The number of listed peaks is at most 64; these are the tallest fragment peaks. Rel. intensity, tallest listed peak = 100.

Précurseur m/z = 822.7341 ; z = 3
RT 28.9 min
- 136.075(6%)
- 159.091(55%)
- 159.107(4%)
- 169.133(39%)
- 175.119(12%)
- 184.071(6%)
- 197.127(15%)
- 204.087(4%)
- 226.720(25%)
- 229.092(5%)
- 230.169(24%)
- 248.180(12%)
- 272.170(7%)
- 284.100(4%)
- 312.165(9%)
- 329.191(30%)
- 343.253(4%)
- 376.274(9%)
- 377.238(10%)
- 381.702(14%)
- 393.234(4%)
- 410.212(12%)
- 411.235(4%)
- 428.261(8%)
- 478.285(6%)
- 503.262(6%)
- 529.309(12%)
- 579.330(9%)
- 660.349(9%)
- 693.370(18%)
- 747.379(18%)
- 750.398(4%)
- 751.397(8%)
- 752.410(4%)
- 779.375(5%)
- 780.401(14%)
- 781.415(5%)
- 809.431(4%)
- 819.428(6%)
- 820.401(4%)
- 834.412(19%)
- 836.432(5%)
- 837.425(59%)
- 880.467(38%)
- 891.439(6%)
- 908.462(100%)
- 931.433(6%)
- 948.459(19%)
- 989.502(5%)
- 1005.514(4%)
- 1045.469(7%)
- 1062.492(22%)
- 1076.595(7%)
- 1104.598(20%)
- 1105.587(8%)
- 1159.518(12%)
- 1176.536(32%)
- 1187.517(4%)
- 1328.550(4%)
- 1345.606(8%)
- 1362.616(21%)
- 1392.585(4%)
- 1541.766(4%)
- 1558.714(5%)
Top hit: (+229.16)-FTTNSGAPVWNNNSSMTVGPR (0.99)
Modified residues: a TMT 6/10/11-plex tag on the N-terminus
Chemical formula: C103[13C]4H165N30[15N]O34S
Error: -6.3 ppm
Bond coverage: 20 of 20
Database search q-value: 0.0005
Measured neutral mass: 2465.180 Da
Order not shown by the fragments: none
Ion assignments: y(1) = 175.119; y(2) = 272.170; y(3) = 329.191; y(4) = 428.261; y(5) = 529.309; y(6) = 660.349; y(7) = 747.379; y(8) = 834.412; y(9) = 948.459; y(10) = 1062.492; y(11) = 1176.536; y(12) = 1362.616; y(14) = 1558.714; y(20)++ = 1045.469; b(1) = 377.238; b(2) = 478.285; b(3) = 579.330; b(4) = 693.370; b(5) = 780.401; b(6) = 837.425; b(7) = 908.462; b(8) = 1005.514; b(9) = 1104.598; y(3)-NH3 = 312.165; y(4)-NH3 = 411.235; y(9)-NH3 = 931.433; y(11)-NH3 = 1159.518; y(12)-NH3 = 1345.606; b(6)-H2O = 819.428; b(6)-NH3 = 820.401; b(7)-NH3 = 891.439; a(5) = 752.410; a(6) = 809.431; a(7) = 880.467; a(9) = 1076.595; int. PV-CO = 169.133; int. PV = 197.127; int. NN = 229.092; imm(W) = 159.091; intact tag = 230.169; b(5) M+1 = 781.415; b(9) M+1 = 1105.587

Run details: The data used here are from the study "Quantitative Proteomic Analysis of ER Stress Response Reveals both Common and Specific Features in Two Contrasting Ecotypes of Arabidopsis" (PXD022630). The biological source of the sample is Arabidopsis thaliana. Conditions of this sample: material: whole seedlings. Proteolytic enzyme: trypsin. The instrument in this experiment was Q Exactive; ions were fragmented by HCD.